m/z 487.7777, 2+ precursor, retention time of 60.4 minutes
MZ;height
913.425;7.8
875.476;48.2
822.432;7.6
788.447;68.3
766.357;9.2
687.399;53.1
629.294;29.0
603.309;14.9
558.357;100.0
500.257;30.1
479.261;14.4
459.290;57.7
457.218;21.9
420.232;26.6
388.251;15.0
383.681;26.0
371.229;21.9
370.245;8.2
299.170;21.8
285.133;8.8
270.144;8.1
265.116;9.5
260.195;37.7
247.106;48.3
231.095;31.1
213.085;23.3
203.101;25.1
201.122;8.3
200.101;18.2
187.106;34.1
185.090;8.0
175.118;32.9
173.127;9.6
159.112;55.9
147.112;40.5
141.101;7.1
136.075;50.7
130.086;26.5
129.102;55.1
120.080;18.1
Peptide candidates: {"VSTEVAQLK": 0.99}
Chemical formula: C42H75N11O15
Theoretical neutral mass: 973.5444 Da
Precursor mass error: -3.7 ppm
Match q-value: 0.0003
From protein: Xin actin-binding repeat-containing protein 1 (XIRP1, Q702N8)
Residues: 1532-1540
Organism: Homo sapiens
What each peak is: 129.102 [y1-18]; 130.086 [y1-17]; 147.112 [y1]; 159.112 [a2]; 187.106 [b2]; 200.101 [internal AQ]; 203.101 [internal TE-28]; 213.085 [internal TE-18]; 231.095 [internal TE]; 260.195 [y2]; 270.144 [b3-18]; 299.170 [internal VAQ]; 370.245 [y3-18]; 371.229 [y3-17]; 388.251 [y3]; 459.290 [y4]; 479.261 [p-17^2]; 558.357 [y5]; 687.399 [y6]; 788.447 [y7]; 875.476 [y8]

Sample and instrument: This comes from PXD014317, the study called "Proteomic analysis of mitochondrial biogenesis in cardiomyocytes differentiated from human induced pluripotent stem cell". Species in the dataset: Homo sapiens and Mus musculus. Recorded for this sample: material: iPSC-derived cardiomyocytes; time: day 115 of differentiation; extract: mitochondria-enriched protein extract. Digest: trypsin. Spectra from Q Exactive.